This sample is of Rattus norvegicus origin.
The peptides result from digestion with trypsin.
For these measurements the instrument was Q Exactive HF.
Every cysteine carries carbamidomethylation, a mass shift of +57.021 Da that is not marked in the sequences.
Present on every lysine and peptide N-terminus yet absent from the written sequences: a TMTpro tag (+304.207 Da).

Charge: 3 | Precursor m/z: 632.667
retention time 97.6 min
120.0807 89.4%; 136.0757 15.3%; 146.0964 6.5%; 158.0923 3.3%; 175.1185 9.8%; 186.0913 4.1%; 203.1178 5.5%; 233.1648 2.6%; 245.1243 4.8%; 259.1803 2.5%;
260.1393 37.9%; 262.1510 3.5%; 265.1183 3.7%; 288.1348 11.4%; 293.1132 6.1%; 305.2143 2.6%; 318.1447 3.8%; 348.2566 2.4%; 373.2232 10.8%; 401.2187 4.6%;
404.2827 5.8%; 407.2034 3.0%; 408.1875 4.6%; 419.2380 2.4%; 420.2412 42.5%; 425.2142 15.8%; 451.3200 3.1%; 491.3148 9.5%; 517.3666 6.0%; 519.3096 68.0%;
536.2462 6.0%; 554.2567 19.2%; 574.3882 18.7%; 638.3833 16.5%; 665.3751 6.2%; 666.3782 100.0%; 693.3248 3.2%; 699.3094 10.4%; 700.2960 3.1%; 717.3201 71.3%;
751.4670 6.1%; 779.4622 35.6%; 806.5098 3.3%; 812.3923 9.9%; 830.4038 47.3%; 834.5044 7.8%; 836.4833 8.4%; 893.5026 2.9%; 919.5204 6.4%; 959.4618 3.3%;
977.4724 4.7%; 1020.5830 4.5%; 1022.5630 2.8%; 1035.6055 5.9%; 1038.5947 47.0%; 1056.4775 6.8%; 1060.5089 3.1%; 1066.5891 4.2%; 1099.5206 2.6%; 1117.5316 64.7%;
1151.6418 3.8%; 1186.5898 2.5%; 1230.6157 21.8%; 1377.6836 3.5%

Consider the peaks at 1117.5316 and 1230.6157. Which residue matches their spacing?
The gap comes to 113.0841. The residue that fits is leucine or isoleucine (L/I), residue mass 113.0841.

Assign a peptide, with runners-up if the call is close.
DVFLGT[Dehydrated]FLYEYSR
Confidence in the match: probable, 90%
Not ruled out: none in contention

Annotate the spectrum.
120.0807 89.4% F immonium; 136.0757 15.3% Y immonium; 146.0964 6.5% ?; 158.0923 3.3% y1-NH3; 175.1185 9.8% y1; 186.0913 4.1% ?; 203.1178 5.5% ?; 233.1648 2.6% ?; 245.1243 4.8% y2-NH3; 259.1803 2.5% ?;
260.1393 37.9% ?; 262.1510 3.5% y2; 265.1183 3.7% int. YE-CO; 288.1348 11.4% int. GT[Dehydrated]F; 293.1132 6.1% int. YE; 305.2143 2.6% tag ion; 318.1447 3.8% ?; 348.2566 2.4% ?; 373.2232 10.8% ?; 401.2187 4.6% int. FLGT[Dehydrated];
404.2827 5.8% ?; 407.2034 3.0% y3-H2O; 408.1875 4.6% y3-NH3; 419.2380 2.4% ?; 420.2412 42.5% b1; 425.2142 15.8% y3; 451.3200 3.1% ?; 491.3148 9.5% a2; 517.3666 6.0% ?; 519.3096 68.0% b2;
536.2462 6.0% y4-H2O; 554.2567 19.2% y4; 574.3882 18.7% ?; 638.3833 16.5% a3; 665.3751 6.2% ?; 666.3782 100.0% b3; 693.3248 3.2% ?; 699.3094 10.4% y5-H2O; 700.2960 3.1% y5-NH3; 717.3201 71.3% y5;
751.4670 6.1% a4; 779.4622 35.6% b4; 806.5098 3.3% ?; 812.3923 9.9% y6-H2O; 830.4038 47.3% y6; 834.5044 7.8% ?; 836.4833 8.4% b5; 893.5026 2.9% ?; 919.5204 6.4% b6; 959.4618 3.3% y7-H2O;
977.4724 4.7% y7; 1020.5830 4.5% ?; 1022.5630 2.8% ?; 1035.6055 5.9% ?; 1038.5947 47.0% a7; 1056.4775 6.8% ?; 1060.5089 3.1% y8; 1066.5891 4.2% b7; 1099.5206 2.6% y9-H2O; 1117.5316 64.7% y9;
1151.6418 3.8% ?; 1186.5898 2.5% ?; 1230.6157 21.8% y10; 1377.6836 3.5% y11

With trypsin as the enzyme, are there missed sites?
Missed cleavages: none.

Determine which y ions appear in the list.
y1, y2, y3, y4, y5, y6, y7, y8, y9, y10 and y11.

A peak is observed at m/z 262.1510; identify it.
m/z 262.1510 corresponds to y2, i.e. the last 2 residues (SR), charge 1+.

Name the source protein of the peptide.
Albumin (Alb, P02770), residues 348 to 360.